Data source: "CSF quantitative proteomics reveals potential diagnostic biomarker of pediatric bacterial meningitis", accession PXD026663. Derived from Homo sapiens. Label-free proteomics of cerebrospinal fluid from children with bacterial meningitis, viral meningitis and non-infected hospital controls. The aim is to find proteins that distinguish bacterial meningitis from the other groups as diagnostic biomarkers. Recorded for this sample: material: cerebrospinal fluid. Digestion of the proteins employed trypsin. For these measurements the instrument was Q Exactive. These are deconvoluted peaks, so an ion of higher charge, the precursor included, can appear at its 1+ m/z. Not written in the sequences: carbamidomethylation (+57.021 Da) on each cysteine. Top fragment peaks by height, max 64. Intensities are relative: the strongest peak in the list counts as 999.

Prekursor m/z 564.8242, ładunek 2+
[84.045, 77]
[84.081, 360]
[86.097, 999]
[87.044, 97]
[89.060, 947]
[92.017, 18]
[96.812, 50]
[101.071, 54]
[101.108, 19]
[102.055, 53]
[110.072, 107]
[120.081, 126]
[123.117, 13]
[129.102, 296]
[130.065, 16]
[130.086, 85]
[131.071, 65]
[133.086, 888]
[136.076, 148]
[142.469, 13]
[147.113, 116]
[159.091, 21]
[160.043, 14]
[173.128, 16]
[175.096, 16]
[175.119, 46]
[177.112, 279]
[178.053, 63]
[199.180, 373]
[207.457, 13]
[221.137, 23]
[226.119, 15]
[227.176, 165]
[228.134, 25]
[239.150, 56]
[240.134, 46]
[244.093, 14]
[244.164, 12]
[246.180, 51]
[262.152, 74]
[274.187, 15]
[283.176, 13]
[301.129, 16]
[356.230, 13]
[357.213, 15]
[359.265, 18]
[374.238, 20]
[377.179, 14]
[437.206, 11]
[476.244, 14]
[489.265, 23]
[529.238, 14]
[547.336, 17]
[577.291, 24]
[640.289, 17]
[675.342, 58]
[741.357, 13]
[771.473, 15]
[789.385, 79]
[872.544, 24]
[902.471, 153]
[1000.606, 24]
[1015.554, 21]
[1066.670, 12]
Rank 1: IILNWDQVK
Confidence: near certain, 99%
Mods: none
Theoretical neutral mass: 1127.6339 Da
Mass error: -0.0 ppm
Bonds covered: 8 of 8
Protein match: Contactin-4 (CNTN4, Q8IWV2)
Residues: 917-925
Stretches of unproven order: none
Assigned peaks:
[84.045, 77] <imm(Q-NH3)>
[84.081, 360] <imm(K-NH3)>
[86.097, 999] <imm(L/I)>
[87.044, 97] <?>
[89.060, 947] <?>
[92.017, 18] <?>
[96.812, 50] <?>
[101.071, 54] <imm(Q)>
[101.108, 19] <imm(K)>
[102.055, 53] <?>
[110.072, 107] <?>
[120.081, 126] <?>
[123.117, 13] <?>
[129.102, 296] <y1-H2O>
[130.065, 16] <?>
[130.086, 85] <y1-NH3>
[131.071, 65] <?>
[133.086, 888] <?>
[136.076, 148] <?>
[142.469, 13] <?>
[147.113, 116] <y1>
[159.091, 21] <imm(W)>
[160.043, 14] <?>
[173.128, 16] <?>
[175.096, 16] <?>
[175.119, 46] <?>
[177.112, 279] <?>
[178.053, 63] <?>
[199.180, 373] <a2>
[207.457, 13] <?>
[221.137, 23] <?>
[226.119, 15] <?>
[227.176, 165] <b2>
[228.134, 25] <?>
[239.150, 56] <?>
[240.134, 46] <?>
[244.093, 14] <?>
[244.164, 12] <?>
[246.180, 51] <y2>
[262.152, 74] <?>
[274.187, 15] <?>
[283.176, 13] <?>
[301.129, 16] <?>
[356.230, 13] <y3-H2O>
[357.213, 15] <y3-NH3>
[359.265, 18] <?>
[374.238, 20] <y3>
[377.179, 14] <?>
[437.206, 11] <?>
[476.244, 14] <?>
[489.265, 23] <y4>
[529.238, 14] <internal-LNWD>
[547.336, 17] <?>
[577.291, 24] <?>
[640.289, 17] <?>
[675.342, 58] <y5>
[741.357, 13] <?>
[771.473, 15] <?>
[789.385, 79] <y6>
[872.544, 24] <?>
[902.471, 153] <y7>
[1000.606, 24] <?>
[1015.554, 21] <y8>
[1066.670, 12] <?>